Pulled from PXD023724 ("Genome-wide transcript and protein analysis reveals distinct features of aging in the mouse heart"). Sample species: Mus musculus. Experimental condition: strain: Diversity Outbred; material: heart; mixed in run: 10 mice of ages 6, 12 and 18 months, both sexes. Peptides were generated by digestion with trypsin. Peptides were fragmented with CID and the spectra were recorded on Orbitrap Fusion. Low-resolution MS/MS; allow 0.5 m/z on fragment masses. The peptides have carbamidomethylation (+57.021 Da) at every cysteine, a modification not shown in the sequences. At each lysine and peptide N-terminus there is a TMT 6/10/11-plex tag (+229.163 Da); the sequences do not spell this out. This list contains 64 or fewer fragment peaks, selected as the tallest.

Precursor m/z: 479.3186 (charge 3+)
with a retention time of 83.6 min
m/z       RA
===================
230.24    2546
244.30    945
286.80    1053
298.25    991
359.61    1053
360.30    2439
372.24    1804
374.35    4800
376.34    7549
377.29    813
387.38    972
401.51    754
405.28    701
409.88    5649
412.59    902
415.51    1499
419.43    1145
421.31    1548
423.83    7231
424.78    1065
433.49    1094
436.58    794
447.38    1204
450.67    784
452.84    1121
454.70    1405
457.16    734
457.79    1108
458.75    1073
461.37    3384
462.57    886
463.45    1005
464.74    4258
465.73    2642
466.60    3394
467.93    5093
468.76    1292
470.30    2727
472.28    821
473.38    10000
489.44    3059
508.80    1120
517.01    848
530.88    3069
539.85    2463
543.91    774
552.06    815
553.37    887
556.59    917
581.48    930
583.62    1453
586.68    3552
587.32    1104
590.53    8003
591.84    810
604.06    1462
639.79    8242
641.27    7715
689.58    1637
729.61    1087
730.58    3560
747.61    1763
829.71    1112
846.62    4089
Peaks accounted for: 376.34 -> y1, 590.53 -> y3, 689.58 -> y4, 244.30 -> b2(2+), 747.61 -> b4, 374.35 -> b4(2+), 846.62 -> b5, 423.83 -> b5(2+), 530.88 -> b7(2+), 473.38 -> precursor-H2O(3+), 377.29 -> y1 iso1
First choice: RTIFVLTK
Confidence: good, 85%
Alternative assignments: none of these (speculative, 15%)
Modified residues: only the fixed ones; Chemical formula: C62[13C]8H120N14[15N]2O15; Calculated mass: 1434.9328 Da; Neutral mass: 1434.934 Da; Stretches of unproven order: R1-T2, I3-F4, L6-T7